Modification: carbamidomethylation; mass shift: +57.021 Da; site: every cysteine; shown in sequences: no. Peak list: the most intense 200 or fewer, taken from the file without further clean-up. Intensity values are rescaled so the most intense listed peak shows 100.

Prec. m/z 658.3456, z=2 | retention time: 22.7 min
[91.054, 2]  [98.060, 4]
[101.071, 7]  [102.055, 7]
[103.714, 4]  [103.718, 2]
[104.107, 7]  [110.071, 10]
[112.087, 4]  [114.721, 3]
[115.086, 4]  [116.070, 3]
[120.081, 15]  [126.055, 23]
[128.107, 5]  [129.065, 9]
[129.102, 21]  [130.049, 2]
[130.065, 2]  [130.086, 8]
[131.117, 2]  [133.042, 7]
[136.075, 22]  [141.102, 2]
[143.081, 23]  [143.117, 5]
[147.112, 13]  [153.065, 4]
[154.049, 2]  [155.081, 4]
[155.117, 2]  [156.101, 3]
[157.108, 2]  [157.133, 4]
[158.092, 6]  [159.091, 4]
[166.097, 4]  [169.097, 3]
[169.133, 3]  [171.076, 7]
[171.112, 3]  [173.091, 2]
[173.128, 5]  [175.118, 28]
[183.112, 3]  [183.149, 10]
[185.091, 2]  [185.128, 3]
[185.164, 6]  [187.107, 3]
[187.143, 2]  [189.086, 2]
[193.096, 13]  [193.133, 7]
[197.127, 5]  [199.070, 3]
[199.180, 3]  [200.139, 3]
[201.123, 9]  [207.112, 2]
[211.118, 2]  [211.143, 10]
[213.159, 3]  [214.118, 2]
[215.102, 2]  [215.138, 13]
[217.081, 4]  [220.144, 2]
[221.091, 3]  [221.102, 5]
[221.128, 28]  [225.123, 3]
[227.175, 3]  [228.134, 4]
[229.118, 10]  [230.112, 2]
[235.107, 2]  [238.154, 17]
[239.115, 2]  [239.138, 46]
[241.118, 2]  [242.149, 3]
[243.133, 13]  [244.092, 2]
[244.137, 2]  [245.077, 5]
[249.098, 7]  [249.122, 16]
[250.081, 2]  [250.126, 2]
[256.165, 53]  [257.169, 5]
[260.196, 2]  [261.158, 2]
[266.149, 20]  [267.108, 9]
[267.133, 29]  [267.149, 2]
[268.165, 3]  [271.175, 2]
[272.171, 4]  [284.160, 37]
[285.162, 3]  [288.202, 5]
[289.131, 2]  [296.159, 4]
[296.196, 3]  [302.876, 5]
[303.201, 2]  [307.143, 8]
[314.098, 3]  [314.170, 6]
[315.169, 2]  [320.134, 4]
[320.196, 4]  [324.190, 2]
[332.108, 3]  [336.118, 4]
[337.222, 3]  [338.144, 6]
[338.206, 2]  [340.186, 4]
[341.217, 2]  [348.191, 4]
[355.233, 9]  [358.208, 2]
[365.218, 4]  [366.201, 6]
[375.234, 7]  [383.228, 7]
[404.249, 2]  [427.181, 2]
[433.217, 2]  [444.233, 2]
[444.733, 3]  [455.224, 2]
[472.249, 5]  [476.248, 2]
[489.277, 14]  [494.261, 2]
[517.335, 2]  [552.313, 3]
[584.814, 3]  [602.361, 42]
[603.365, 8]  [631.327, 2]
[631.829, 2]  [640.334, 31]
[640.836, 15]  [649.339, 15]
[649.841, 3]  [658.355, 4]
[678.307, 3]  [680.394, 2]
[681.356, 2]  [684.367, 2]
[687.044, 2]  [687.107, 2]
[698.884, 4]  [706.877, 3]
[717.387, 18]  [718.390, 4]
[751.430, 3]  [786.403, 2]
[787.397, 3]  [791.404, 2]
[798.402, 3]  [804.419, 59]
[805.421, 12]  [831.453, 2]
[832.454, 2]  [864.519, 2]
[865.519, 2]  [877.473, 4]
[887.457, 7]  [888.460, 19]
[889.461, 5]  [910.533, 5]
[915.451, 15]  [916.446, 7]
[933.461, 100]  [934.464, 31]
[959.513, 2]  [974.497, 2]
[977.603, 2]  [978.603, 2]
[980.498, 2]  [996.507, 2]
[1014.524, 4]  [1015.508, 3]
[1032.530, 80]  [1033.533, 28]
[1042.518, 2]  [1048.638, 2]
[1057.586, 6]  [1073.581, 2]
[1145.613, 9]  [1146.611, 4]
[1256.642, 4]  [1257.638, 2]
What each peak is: [(175.118, "y1 +R"), (288.202, "y2 +L"), (375.234, "y3 +S"), (489.277, "y4 +N"), (602.361, "y5 +I"), (717.387, "y6 +D"), (804.419, "y7 +S"), (933.461, "y8 +E"), (1032.530, "y9 +V"), (1145.613, "y10 +L"), (171.076, "b1 +(+42.01)-Q"), (284.160, "b2 +L"), (383.228, "b3 +V"), (157.108, "y1-H2O"), (158.092, "y1-NH3"), (271.175, "y2-NH3"), (358.208, "y3-NH3"), (472.249, "y4-NH3"), (786.403, "y7-H2O"), (787.397, "y7-NH3"), (915.451, "y8-H2O"), (1014.524, "y9-H2O"), (1015.508, "y9-NH3"), (266.149, "b2-H2O"), (267.133, "b2-NH3"), (365.218, "b3-H2O"), (366.201, "b3-NH3"), (494.261, "b4-H2O"), (143.081, "a1"), (256.165, "a2"), (355.233, "a3"), (649.339, "precursor-H2O++"), (173.128, "internal SL-CO"), (183.112, "internal SL-H2O"), (185.164, "internal LV-CO"), (189.086, "internal ES-CO"), (199.070, "internal ES-H2O"), (200.139, "internal IN-CO"), (201.123, "internal SL"), (213.159, "internal LV"), (217.081, "internal ES"), (228.134, "internal IN"), (229.118, "internal VE"), (314.098, "internal ESD-H2O"), (332.108, "internal ESD"), (101.071, "immonium Q"), (102.055, "immonium E"), (112.087, "immonium R-NH3"), (257.169, "a2 isotope"), (267.149, "b2-H2O isotope"), (285.162, "b2 isotope"), (603.365, "y5 isotope"), (649.841, "precursor-H2O++ isotope"), (718.390, "y6 isotope"), (805.421, "y7 isotope"), (934.464, "y8 isotope"), (1033.533, "y9 isotope"), (1146.611, "y10 isotope")]
Peptide: (+42.01)-QLVESDINSLR, medium

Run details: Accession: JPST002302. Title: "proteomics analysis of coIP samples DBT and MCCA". The specimen is from Mus musculus. Experimental condition: treatment: anti-MCCA antibody pull-down. Cleavage enzyme: trypsin. Which instrument and fragmentation? Q Exactive and HCD.